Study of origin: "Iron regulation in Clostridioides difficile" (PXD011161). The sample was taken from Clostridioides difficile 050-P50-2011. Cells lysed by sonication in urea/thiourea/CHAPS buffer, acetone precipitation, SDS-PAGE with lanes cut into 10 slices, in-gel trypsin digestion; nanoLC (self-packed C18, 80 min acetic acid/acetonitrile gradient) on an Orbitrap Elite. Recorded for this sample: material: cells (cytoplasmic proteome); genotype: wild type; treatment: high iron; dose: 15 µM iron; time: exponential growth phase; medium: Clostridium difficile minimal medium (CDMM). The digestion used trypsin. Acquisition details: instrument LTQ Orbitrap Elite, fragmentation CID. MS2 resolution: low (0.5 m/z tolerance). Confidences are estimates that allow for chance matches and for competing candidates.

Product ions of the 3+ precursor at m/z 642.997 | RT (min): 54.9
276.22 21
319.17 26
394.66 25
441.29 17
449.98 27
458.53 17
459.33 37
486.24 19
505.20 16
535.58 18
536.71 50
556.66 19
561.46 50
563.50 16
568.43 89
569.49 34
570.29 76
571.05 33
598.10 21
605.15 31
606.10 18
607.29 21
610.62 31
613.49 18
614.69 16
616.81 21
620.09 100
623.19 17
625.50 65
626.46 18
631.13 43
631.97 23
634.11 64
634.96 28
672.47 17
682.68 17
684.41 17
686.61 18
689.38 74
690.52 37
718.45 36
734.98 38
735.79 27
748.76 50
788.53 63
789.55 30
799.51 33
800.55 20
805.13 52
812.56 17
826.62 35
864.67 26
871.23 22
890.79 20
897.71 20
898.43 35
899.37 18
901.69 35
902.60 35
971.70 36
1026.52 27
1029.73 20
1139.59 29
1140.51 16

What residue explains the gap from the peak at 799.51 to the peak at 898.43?
For a gap of 98.92, the match is valine (V), with residue mass 99.07.

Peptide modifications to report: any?
No, nothing to report.

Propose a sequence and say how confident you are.
VSASNPQDVQLVQEIDGK
Probability: 99%

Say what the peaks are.
319.17: y3, 449.98: b9^2, 459.33: b5, 561.46: y5, 570.29: b11^2, 620.09: b12^2, 672.47: y6-NH3, 684.41: b7, 686.61: y12^2, 689.38: y6, 690.52: y6+i, 734.98: y13^2, 748.76: b14^2, 788.53: y7, 789.55: y7+i, 799.51: b8, 800.55: b8+i, 805.13: b15^2, 871.23: y16^2, 898.43: b9, 899.37: b9+i, 901.69: y8, 1026.52: b10, 1029.73: y9, 1139.59: b11, 1140.51: b11+i

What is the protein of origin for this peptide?
Cell shape-determining protein (SAMEA1710456_00030, A0AAX3GVV4), residues 183 to 200; number of other genes with the same peptide: 4.

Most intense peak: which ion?
That's b12^2 at m/z 620.09, in other words the first 12 residues (VSASNPQDVQLV), charge 2+.